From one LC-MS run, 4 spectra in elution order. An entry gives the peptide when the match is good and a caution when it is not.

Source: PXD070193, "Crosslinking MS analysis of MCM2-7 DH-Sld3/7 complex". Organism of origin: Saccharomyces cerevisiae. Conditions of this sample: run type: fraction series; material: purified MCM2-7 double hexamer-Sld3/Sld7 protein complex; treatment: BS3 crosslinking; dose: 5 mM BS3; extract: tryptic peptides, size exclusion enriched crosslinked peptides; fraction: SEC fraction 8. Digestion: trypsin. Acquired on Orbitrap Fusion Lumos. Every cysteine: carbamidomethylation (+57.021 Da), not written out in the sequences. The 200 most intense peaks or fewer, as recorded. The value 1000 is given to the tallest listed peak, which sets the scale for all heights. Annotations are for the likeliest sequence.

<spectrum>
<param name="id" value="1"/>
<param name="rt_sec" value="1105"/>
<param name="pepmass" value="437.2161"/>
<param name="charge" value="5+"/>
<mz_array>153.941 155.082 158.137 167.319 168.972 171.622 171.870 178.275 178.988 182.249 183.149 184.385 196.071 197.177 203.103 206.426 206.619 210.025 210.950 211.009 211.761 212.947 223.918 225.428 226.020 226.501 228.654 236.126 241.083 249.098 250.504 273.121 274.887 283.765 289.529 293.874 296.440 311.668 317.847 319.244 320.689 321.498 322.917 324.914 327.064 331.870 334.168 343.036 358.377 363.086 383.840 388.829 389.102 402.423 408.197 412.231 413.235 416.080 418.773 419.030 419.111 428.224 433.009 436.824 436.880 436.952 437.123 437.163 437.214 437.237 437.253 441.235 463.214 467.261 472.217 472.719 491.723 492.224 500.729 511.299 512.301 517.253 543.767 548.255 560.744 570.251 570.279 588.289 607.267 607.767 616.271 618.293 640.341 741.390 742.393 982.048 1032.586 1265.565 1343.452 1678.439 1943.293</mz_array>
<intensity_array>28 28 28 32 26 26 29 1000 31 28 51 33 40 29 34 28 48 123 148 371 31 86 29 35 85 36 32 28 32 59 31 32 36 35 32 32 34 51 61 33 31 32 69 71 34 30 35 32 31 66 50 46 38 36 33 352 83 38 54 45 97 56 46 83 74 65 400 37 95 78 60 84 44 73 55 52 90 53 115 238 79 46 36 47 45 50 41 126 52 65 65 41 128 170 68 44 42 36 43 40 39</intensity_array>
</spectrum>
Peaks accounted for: 412.23 (y4) | 511.30 (y5) | 741.39 (y7) | 640.34 (y6) | 588.29 (b5) | 500.73 (b9²⁺) | 437.21 (precursor⁵⁺) | 491.72 (b9-H2O²⁺) | 441.24 (int PLTE) | 413.24 (y4+i) | 512.30 (y5+i) | 467.26 (y9-H2O²⁺) | 742.39 (y7+i) | 607.77 (b12-H2O²⁺+i) | 616.27 (b12²⁺) | 249.10 (b2-H2O) | 472.22 (b8²⁺) | 492.22 (b9-H2O²⁺+i) | 607.27 (b12-H2O²⁺) | 472.72 (b8²⁺+i) | 311.67 (y6-H2O²⁺) | 206.62 (y4²⁺) | 517.25 (b4) | 463.21 (b8-H2O²⁺) | 570.28 (b5-H2O) | 334.17 (b6-H2O²⁺)
Assignment: EHLHAPEEGSSGPLTEVGT(-h2o)PR
Conf.: 35%
Observed mass: 2181.044 Da

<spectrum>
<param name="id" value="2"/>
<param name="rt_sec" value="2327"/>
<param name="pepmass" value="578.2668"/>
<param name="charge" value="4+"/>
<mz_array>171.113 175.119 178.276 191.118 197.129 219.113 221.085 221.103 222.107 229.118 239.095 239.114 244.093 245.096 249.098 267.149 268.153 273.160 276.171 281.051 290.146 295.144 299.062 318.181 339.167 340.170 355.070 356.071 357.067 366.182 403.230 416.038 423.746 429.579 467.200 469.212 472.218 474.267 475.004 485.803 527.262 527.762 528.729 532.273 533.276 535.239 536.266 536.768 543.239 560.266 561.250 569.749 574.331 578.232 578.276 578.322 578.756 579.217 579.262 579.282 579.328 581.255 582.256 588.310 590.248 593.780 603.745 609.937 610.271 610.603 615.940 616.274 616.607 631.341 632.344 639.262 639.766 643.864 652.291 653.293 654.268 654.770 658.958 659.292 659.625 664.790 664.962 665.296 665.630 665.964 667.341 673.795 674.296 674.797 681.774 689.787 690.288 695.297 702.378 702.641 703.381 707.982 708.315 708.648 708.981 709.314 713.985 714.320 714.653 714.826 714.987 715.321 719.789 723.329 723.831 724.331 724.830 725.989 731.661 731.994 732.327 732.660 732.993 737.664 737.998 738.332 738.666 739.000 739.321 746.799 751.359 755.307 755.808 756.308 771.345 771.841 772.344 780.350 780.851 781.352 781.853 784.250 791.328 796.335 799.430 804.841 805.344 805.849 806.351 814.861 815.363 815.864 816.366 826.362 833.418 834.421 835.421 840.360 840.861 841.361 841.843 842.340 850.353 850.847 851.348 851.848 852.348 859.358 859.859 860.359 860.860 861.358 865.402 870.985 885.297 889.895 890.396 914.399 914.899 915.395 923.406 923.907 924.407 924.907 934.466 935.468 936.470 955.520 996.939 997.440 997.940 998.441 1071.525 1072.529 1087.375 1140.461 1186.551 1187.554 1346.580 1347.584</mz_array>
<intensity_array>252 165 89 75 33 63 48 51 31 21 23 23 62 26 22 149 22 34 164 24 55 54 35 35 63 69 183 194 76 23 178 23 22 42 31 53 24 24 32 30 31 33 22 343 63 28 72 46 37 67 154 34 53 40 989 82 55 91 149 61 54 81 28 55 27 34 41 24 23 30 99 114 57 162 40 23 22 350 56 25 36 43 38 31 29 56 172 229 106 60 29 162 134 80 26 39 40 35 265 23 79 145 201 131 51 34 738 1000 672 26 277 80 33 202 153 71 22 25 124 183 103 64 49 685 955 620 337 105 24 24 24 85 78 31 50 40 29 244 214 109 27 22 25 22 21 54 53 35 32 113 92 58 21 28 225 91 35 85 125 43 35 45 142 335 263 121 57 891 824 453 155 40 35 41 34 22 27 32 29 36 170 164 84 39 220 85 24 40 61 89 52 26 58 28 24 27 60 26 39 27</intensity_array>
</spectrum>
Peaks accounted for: 714.32 (y17³⁺+i) | 738.00 (y18³⁺+i) | 859.36 (y14²⁺) | 859.86 (y14²⁺+i) | 713.99 (y17³⁺) | 737.66 (y18³⁺) | 714.65 (y17³⁺+2i) | 738.33 (y18³⁺+2i) | 860.36 (y14²⁺+2i) | 532.27 (y4) | 738.67 (y18³⁺+3i) | 850.85 (y14-NH3²⁺) | 714.99 (y17³⁺+3i) | 702.38 (y6) | 851.35 (y14-NH3²⁺+i) | 171.11 (b2) | 665.30 (y16³⁺+i) | 833.42 (y7) | 934.47 (y8) | 403.23 (y3) | 664.96 (y16³⁺) | 923.41 (y15²⁺) | 175.12 (y1) | 923.91 (y15²⁺+i) | 276.17 (int FK) | 631.34 (y5) | 860.86 (y14²⁺+3i) | 267.15 (int FF-CO) | 850.35 (y14-H2O²⁺) | 840.86 (b14²⁺+i) | 851.85 (y14-NH3²⁺+2i) | 616.27 (y15³⁺+i) | 665.63 (y16³⁺+2i) | 615.94 (y15³⁺) | 834.42 (y7+i) | 997.44 (y16²⁺+i) | 935.47 (y8+i) | 840.36 (b14²⁺) | 924.41 (y15²⁺+2i) | 703.38 (y6+i) | 191.12 (int AF-CO) | 219.11 (int AF) | 533.28 (y4+i) | 996.94 (y16²⁺) | 665.96 (y16³⁺+3i) | 852.35 (y14-NH3²⁺+3i) | 616.61 (y15³⁺+2i) | 290.15 (y2) | 804.84 (b13²⁺) | 295.14 (int FF) | 805.34 (b13²⁺+i) | 997.94 (y16²⁺+2i) | 841.36 (b14²⁺+2i) | 632.34 (y5+i) | 924.91 (y15²⁺+3i) | 915.40 (y15-H2O²⁺+2i) | 805.85 (b13²⁺+2i) | 318.18 (b3) | 835.42 (y7+2i) | 914.40 (y15-H2O²⁺) | 806.35 (b13²⁺+3i) | 914.90 (y15-H2O²⁺+i) | 890.40 (b15²⁺+i) | 998.44 (y16²⁺+3i) | 739.32 (b12²⁺) | 936.47 (y8+2i) | 366.18 (int AFF) | 268.15 (int FF-CO+i) | 889.90 (b15²⁺) | 796.34 (b13-NH3²⁺) | 229.12 (int VE)
Assignment: VAFFKCNVCD(-h2o)H(ox)TMAVEIDR
Conf.: 90%
Calculated mass: 2309.0391 Da
Precursor mass error: -0.4 ppm
From protein: DNA replication licensing factor MCM4 (MCM4, P30665)
Species: Saccharomyces cerevisiae
Observed mass: 2309.038 Da

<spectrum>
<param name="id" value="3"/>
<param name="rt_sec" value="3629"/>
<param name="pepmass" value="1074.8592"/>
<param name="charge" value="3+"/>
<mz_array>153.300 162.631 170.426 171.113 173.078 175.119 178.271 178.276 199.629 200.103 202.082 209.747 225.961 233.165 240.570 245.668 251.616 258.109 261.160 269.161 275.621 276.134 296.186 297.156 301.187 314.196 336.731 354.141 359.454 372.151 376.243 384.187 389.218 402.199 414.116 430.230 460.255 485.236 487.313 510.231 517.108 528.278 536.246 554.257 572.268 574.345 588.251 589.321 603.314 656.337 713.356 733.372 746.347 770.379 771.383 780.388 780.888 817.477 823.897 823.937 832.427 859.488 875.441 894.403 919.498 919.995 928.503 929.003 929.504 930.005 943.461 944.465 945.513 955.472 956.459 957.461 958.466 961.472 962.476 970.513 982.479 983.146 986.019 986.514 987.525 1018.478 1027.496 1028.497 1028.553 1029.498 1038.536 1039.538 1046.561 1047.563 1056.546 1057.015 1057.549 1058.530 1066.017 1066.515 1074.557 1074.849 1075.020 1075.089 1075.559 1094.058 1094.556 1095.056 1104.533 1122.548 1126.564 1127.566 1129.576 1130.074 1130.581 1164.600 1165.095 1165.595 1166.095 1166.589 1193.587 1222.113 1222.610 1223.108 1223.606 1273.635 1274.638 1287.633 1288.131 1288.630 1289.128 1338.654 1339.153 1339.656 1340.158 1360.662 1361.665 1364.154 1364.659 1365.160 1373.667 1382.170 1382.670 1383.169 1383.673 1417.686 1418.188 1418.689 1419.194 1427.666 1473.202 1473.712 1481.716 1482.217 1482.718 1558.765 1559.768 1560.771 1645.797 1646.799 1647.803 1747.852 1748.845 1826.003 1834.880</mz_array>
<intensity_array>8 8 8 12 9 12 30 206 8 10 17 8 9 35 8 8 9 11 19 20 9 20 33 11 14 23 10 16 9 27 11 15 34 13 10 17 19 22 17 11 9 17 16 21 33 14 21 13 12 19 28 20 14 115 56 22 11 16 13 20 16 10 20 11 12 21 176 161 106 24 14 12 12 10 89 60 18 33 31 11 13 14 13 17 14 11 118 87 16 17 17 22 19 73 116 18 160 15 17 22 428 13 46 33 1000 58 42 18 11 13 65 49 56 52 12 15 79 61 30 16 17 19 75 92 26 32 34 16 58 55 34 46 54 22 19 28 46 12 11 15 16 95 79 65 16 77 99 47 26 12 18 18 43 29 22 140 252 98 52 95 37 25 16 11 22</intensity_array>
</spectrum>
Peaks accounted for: 928.50 (y18²⁺) | 929.00 (y18²⁺+i) | 929.50 (y18²⁺+2i) | 1418.19 (y28²⁺+i) | 1382.17 (y27²⁺) | 1223.11 (y24²⁺+i) | 1382.67 (y27²⁺+i) | 1165.10 (y23²⁺) | 1417.69 (y28²⁺) | 1222.61 (y24²⁺) | 1383.17 (y27²⁺+2i) | 1165.60 (y23²⁺+i) | 1288.13 (y25²⁺) | 1094.06 (y21²⁺) | 1129.58 (y22²⁺) | 1288.63 (y25²⁺+i) | 1339.15 (y26²⁺+i) | 1130.07 (y22²⁺+i) | 1418.69 (y28²⁺+2i) | 1338.65 (y26²⁺) | 1481.72 (y29²⁺) | 1094.56 (y21²⁺+i) | 233.17 (a2) | 389.22 (b3) | 1289.13 (y25²⁺+2i) | 1166.10 (y23²⁺+2i) | 1482.22 (y29²⁺+i) | 1223.61 (y24²⁺+2i) | 1419.19 (y28²⁺+3i) | 930.01 (y18²⁺+3i) | 314.20 (y2-NH3) | 1339.66 (y26²⁺+2i) | 1482.72 (y29²⁺+2i) | 920.00 (y18-NH3²⁺) | 1340.16 (y26²⁺+3i) | 261.16 (b2) | 460.26 (b4) | 1473.71 (y29-NH3²⁺+i) | 1473.20 (y29-NH3²⁺) | 1095.06 (y21²⁺+2i) | 986.51 (y19²⁺+i) | 1166.59 (y23²⁺+3i) | 1383.67 (y27²⁺+3i) | 1373.67 (y27-NH3²⁺) | 986.02 (y19²⁺) | 1130.58 (y22²⁺+2i) | 919.50 (y18-H2O²⁺) | 175.12 (y1) | 1018.48 (b10-H2O) | 894.40 (b8) | 258.11 (int DAA)
Assignment: LFQASTMDAASQ(deam)DPIGGLNQASGTSLSEIRR
Conf.: 35%
Observed mass: 3221.556 Da

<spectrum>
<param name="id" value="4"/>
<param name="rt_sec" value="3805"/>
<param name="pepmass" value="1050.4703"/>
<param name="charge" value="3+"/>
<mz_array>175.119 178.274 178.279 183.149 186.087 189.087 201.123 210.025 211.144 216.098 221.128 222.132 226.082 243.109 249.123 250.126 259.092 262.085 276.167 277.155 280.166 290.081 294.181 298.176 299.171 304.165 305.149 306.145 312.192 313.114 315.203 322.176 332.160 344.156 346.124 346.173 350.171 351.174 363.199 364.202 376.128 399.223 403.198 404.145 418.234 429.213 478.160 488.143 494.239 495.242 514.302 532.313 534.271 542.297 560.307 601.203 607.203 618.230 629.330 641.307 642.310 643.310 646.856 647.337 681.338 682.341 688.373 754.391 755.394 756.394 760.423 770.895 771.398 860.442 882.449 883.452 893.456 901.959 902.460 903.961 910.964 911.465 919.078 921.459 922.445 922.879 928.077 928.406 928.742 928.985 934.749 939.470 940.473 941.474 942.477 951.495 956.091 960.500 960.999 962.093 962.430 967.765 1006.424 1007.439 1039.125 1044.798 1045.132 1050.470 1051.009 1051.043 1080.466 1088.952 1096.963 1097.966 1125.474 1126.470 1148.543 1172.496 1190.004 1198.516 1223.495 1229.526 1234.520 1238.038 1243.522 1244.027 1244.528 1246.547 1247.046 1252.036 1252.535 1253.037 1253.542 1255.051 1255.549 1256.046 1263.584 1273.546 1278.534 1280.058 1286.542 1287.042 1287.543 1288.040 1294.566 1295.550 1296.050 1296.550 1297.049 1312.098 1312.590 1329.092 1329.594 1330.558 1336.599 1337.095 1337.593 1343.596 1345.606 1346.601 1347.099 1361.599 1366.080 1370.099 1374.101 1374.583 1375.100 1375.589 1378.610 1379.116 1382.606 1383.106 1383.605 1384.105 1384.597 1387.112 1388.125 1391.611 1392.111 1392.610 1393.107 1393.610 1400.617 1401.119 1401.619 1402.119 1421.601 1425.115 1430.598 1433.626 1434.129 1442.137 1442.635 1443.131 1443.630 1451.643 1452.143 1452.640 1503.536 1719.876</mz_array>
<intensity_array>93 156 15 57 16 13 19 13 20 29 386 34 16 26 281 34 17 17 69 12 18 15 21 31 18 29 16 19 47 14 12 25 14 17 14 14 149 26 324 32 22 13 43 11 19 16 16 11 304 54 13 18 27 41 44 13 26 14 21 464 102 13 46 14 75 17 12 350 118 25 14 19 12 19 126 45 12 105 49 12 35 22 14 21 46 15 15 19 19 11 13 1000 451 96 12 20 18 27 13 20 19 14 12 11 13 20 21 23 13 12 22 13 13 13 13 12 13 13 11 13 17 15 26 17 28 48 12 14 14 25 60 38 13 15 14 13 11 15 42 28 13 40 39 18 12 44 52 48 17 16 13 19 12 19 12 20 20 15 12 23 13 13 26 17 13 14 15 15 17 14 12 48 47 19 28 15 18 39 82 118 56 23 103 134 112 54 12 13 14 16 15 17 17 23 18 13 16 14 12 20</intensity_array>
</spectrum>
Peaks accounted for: no ion series assigned
Assignment: unidentified
Observed mass: 3148.389 Da